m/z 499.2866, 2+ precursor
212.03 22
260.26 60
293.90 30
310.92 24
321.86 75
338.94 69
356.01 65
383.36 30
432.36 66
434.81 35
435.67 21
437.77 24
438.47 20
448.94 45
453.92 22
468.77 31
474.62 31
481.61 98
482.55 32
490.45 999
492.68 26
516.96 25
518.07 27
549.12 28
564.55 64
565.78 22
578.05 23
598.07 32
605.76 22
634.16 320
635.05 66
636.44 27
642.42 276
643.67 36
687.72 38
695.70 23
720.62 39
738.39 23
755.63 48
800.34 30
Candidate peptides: {"QNLPLGDLK": "secure"}
Modifications: none
Explained intensity: 49%
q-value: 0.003
Measured neutral mass: 996.559 Da
Peak annotations: y2 260.26 | y4 432.36 | y6 642.42 | y7 755.63 | b7 738.39 | prec-H2O(2+) 490.45

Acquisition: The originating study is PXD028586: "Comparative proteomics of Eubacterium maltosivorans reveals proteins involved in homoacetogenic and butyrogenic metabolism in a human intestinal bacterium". The sample material stems from Eubacterium maltosivorans. Conditions of this sample: material: cells; time: late exponential phase. Protease for the digest: trypsin. Acquisition details: instrument LTQ Orbitrap, fragmentation CID. MS2 resolution: low (0.5 m/z tolerance).